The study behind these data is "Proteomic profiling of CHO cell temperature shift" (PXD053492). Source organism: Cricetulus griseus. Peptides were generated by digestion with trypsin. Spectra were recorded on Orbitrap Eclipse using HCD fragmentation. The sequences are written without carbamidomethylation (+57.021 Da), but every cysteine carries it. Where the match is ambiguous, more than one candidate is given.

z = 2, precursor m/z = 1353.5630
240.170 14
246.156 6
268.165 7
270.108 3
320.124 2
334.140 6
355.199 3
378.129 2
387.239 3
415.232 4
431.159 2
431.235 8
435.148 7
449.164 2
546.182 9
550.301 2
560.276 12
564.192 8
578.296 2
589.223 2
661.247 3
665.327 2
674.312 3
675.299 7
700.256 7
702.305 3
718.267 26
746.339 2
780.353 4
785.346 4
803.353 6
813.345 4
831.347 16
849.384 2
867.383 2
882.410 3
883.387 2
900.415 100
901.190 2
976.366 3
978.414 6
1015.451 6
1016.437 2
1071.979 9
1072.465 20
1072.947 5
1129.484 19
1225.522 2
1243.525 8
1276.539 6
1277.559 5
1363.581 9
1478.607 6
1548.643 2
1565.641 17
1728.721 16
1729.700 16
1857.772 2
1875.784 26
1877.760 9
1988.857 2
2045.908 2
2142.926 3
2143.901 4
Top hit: [Acetyl]-SGFDDPGIFYSDSFGGDPGADEGQAR
Probability correct: 99%
Modifications: acetylation on the N-terminus; Monoisotopic mass: 2705.1154 Da; Explained intensity: 81%; Backbone bonds with an ion: 21 of 25; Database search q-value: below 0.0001; Precursor neutral mass: 2705.111 Da; Residues the ladder does not order: S1-F3, G23-Q24, A25-R26
Labelled peaks:
mz,ion
246.156,y2
431.235,y4
560.276,y5
675.299,y6
746.339,y7
803.353,y8
900.415,y9
1015.451,y10
1072.465,y11
1129.484,y12
1276.539,y13
1363.581,y14
1478.607,y15
1565.641,y16
1728.721,y17
1875.784,y18
1988.857,y19
2045.908,y20
2142.926,y21
1071.979,y21^2
334.140,b3
449.164,b4
564.192,b5
661.247,b6
718.267,b7
831.347,b8
978.414,b9
785.346,y8-H2O
882.410,y9-H2O
883.387,y9-NH3
1857.772,y18-H2O
431.159,b4-H2O
546.182,b5-H2O
700.256,b7-H2O
813.345,b8-H2O
268.165,internal PGI
270.108,internal DPG
320.124,internal GFD
378.129,internal FDD
415.232,internal PGIF
435.148,internal GFDD
578.296,internal PGIFY
665.327,internal PGIFYS